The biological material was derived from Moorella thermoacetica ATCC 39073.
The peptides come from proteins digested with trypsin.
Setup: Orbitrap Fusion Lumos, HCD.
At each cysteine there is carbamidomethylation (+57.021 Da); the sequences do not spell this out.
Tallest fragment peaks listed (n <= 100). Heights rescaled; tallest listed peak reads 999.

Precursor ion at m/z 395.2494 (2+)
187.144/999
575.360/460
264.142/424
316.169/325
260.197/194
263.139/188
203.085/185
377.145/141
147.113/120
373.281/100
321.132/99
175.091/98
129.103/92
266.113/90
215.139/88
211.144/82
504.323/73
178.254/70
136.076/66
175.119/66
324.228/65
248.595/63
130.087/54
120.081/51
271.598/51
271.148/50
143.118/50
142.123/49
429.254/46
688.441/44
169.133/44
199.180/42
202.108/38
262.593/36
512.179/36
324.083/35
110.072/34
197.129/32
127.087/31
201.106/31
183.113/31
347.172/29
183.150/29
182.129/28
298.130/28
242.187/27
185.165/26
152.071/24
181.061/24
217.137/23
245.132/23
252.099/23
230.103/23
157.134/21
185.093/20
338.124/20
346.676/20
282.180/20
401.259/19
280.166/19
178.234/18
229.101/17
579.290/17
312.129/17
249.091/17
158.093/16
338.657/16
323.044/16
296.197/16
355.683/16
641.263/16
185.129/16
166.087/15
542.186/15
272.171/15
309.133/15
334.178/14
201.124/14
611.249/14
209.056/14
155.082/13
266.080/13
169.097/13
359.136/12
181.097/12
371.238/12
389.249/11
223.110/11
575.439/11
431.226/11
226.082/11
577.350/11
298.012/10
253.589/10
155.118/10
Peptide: TIAMLLK
Certainty: firm, 99%
Modifications: none
Calculated monoisotopic mass: 788.4830 Da
Matched intensity: 46%
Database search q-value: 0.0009
From protein: Bifunctional protein FolD (folD, Q2RIB4)
Position in protein: 266-272
Neutral mass: 788.484 Da
Assignments: a2 187.144; y5 575.360; internal-IAM 316.169; y2 260.197; y1 147.113; y3 373.281; y1-H2O 129.103; b2 215.139; y4 504.323; y1-NH3 130.087; internal-IAML 429.254; y6 688.441; b2-H2O 197.129; y2-H2O 242.187